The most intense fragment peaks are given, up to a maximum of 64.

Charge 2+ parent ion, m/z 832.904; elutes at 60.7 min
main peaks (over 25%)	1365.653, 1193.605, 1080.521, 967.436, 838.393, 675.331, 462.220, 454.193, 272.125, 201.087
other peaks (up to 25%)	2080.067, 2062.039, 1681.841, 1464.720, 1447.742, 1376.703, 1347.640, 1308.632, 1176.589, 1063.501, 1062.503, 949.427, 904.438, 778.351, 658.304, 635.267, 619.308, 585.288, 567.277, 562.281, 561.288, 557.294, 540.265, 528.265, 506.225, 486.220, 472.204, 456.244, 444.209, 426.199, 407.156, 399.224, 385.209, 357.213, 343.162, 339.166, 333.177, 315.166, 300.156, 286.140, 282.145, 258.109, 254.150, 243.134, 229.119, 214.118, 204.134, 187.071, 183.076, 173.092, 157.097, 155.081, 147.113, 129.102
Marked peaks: 147.113 is y_1; 204.134 is y_2; 333.177 is y_3; 462.220 is y_4; 561.288 is y_5; 675.331 is y_6; 838.393 is y_7; 967.436 is y_8; 1080.521 is y_9; 1193.605 is y_10; 1308.632 is y_11; 1365.653 is y_12; 1464.720 is y_13; 201.087 is b_2; 300.156 is b_3; 472.204 is b_5; 585.288 is b_6; 129.102 is y_1-H2O; 315.166 is y_3-H2O; 444.209 is y_4-H2O; 658.304 is y_6-NH3; 949.427 is y_8-H2O; 1062.503 is y_9-H2O; 1063.501 is y_9-NH3; 1176.589 is y_10-NH3; 1347.640 is y_12-H2O; 183.076 is b_2-H2O; 282.145 is b_3-H2O; 339.166 is b_4-H2O; 454.193 is b_5-H2O; 567.277 is b_6-H2O; 173.092 is a_2; 557.294 is a_6; 157.097 is int(VG); 187.071 is int(EG); 214.118 is int(NV); 229.119 is int(DL); 243.134 is int(IE); 272.125 is int(VGD); 286.140 is int(GDL); 343.162 is int(NVE); 385.209 is int(VGDL); 399.224 is int(GDLI); 407.156 is int(EYN); 506.225 is int(EYNV)
Possible identities:
1. EAVGDLIEYNVEEGK (99%)
Theoretical neutral mass: 1663.7941 Da
Backbone bonds with an ion: 13 of 14
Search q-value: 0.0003
Neutral mass: 1663.793 Da
Order taken from the database: E1-A2

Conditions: Protease used: trypsin. Analysis was carried out on Orbitrap Exploris 480.